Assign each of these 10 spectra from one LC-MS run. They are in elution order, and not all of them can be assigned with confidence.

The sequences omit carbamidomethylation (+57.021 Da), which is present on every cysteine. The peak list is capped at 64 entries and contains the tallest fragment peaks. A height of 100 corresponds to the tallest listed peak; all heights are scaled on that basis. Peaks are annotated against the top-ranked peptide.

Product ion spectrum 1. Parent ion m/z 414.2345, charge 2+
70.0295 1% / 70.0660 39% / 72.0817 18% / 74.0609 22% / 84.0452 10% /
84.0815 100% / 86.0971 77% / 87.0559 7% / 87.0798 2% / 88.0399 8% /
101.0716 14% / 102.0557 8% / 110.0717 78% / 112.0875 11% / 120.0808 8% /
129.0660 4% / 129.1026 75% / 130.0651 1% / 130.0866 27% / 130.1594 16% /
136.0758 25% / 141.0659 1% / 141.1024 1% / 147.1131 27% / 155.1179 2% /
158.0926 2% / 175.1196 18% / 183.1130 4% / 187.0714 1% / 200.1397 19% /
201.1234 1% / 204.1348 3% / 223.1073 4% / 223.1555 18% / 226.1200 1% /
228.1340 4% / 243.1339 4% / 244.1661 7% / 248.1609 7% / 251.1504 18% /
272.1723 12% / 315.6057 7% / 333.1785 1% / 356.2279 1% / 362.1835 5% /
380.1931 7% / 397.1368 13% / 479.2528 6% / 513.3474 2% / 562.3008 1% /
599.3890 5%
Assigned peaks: 147.1131 is y(1) +K; 248.1609 is y(2) +T; 251.1504 is b(2) +HL; 380.1931 is b(3) +E; 129.1026 is y(1)-18; 130.0866 is y(1)-17; 362.1835 is b(3)-18; 562.3008 is b(5)-18; 223.1555 is a(2); 72.0817 is Imm-V; 74.0609 is Imm-T; 84.0452 is Imm-E-18; 84.0815 is Imm-K-17; 86.0971 is Imm-L/I; 102.0557 is Imm-E; 110.0717 is Imm-H
Call: HLEVTTK - 60%
Neutral mass: 826.454 Da

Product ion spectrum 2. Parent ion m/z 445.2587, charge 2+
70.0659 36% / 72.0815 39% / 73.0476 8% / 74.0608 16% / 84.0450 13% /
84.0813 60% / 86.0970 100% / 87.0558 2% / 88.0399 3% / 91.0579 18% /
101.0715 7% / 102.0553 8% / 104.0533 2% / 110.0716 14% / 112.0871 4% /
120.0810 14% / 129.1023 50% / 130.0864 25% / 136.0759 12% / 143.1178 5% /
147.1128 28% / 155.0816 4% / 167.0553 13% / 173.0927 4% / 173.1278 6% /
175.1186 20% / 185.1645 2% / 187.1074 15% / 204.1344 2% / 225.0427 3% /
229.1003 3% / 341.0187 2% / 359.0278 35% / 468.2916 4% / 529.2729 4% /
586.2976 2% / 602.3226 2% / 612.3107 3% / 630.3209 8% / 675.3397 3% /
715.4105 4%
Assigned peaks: 147.1128 is y(1) +K; 173.0927 is b(2) +TA; 529.2729 is b(5) +AER; 630.3209 is b(6) +T; 129.1023 is y(1)-18; 130.0864 is y(1)-17; 155.0816 is b(2)-18; 612.3107 is b(6)-18; 74.0608 is a(1); 602.3226 is a(6); 84.0450 is Imm-E-18; 84.0813 is Imm-K-17; 86.0970 is Imm-L/I; 102.0553 is Imm-E; 112.0871 is Imm-R-17
Call: TAAERTLK - 70%
Neutral mass: 888.503 Da

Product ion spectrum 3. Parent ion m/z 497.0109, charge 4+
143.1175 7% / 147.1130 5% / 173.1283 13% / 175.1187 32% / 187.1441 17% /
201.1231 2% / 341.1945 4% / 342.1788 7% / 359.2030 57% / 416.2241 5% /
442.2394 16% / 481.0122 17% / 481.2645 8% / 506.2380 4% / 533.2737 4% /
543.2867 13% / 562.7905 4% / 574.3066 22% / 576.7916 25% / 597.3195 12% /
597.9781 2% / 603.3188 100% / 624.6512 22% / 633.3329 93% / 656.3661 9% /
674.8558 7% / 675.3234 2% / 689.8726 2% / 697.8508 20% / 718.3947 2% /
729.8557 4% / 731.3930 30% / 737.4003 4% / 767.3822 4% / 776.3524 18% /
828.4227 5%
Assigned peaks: none made
Call: not identified
Neutral mass: 1984.014 Da

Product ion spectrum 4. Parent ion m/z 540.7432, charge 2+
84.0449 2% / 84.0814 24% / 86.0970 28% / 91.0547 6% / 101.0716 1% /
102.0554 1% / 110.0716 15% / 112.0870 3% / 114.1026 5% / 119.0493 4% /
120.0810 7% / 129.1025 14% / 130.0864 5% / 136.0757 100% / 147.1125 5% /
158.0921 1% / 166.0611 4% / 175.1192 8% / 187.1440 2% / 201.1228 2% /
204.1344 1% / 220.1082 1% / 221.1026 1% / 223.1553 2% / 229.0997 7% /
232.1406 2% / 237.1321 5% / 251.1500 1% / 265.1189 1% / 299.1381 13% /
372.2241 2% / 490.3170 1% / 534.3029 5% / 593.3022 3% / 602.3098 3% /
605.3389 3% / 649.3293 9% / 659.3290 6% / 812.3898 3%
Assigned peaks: none made
Call: unassigned
Neutral mass: 1079.472 Da

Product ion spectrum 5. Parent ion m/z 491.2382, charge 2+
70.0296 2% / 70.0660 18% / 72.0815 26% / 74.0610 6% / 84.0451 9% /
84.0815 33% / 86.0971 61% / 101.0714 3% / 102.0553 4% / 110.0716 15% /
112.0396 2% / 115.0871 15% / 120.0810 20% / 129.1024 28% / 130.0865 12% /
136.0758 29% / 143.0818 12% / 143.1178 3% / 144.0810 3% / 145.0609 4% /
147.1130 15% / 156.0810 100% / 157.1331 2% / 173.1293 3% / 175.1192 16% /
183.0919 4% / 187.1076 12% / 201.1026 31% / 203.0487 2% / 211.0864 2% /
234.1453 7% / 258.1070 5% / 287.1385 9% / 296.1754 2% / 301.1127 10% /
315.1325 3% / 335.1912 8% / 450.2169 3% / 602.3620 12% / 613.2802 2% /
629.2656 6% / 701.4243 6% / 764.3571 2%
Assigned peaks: none made
Call: no confident match
Neutral mass: 980.462 Da

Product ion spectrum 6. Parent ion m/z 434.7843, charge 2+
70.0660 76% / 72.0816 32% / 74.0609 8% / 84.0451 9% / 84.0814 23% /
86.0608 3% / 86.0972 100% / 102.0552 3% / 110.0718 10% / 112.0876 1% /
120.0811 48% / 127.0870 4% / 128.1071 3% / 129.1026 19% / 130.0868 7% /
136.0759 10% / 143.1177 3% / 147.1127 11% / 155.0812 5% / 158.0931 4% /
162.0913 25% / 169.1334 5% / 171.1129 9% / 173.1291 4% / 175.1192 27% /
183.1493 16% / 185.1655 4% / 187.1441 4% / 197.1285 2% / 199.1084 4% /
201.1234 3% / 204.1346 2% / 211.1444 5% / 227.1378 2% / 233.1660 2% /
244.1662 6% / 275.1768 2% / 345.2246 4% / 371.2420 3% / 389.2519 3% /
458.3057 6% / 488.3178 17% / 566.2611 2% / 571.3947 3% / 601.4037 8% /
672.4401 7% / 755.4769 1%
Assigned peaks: 175.1192 is y(1) +R; 389.2519 is y(3) +TL; 488.3178 is y(4) +V; 601.4037 is y(5) +I; 755.4769 is y(7) +GP; 171.1129 is b(2) +LG; 158.0931 is y(1)-17; 371.2420 is y(3)-18; 143.1177 is a(2); 127.0870 is int(GP-28); 155.0812 is int(GP); 173.1291 is int(VT-28); 183.1493 is int(PI-28); 201.1234 is int(VT); 211.1444 is int(PI); 70.0660 is Imm-P; 72.0816 is Imm-V; 74.0609 is Imm-T; 86.0972 is Imm-L/I; 112.0876 is Imm-R-17
Call: LGPIVTLR - 85%
Neutral mass: 867.554 Da | Order not fixed by the main ion series: T6-L7

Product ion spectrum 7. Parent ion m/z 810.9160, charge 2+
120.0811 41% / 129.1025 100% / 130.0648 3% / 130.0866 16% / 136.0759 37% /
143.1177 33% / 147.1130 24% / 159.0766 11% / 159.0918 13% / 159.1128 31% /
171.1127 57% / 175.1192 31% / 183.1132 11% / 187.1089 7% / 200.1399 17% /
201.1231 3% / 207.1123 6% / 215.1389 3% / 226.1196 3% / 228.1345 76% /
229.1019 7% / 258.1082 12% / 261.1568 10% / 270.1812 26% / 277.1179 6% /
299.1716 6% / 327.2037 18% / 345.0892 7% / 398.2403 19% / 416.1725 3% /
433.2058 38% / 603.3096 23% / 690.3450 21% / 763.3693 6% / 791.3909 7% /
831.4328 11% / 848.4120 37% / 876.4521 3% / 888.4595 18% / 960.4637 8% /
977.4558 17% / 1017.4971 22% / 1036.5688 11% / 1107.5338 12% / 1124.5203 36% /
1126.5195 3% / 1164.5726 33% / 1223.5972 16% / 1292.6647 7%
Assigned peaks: none made
Call: no confident match
Neutral mass: 1619.817 Da

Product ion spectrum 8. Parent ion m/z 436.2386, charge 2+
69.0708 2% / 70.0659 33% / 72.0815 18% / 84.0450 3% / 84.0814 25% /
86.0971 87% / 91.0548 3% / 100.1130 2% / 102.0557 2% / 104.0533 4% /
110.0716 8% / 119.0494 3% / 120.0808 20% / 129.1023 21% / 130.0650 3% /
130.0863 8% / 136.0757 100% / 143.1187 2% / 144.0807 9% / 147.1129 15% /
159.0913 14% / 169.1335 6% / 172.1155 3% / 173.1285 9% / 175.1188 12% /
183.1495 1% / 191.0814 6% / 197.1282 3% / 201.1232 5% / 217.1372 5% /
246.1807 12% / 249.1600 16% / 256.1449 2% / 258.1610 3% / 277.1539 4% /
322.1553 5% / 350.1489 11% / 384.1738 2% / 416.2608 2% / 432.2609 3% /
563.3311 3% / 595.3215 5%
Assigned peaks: none made
Call: no confident match
Neutral mass: 870.463 Da

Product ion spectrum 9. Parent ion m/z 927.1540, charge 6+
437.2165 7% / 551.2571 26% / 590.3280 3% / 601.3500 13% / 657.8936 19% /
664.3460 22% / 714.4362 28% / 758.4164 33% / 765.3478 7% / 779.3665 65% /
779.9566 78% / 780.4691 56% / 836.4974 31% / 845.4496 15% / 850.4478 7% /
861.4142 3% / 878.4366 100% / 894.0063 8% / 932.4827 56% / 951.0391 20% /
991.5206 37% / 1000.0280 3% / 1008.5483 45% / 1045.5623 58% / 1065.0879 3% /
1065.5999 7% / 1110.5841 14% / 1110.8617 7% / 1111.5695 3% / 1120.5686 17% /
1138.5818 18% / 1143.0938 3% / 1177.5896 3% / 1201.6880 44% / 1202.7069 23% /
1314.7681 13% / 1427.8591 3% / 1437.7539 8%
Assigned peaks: none made
Call: unknown
Neutral mass: 5556.880 Da

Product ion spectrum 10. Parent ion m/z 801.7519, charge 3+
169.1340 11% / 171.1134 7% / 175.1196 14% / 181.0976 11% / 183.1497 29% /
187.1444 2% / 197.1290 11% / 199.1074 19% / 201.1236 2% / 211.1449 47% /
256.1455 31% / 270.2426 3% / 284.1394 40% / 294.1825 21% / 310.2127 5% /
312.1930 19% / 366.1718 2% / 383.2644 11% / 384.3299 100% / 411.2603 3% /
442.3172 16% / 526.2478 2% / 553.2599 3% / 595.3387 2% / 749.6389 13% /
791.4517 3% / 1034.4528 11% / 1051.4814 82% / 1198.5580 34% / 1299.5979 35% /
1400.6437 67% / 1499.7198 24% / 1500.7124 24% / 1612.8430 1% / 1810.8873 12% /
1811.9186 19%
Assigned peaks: none made
Call: not identified
Neutral mass: 2402.234 Da

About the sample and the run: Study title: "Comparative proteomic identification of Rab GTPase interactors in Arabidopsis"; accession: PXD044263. The sample was taken from Arabidopsis thaliana. The peptides come from proteins digested with trypsin. The spectra were recorded on Q Exactive.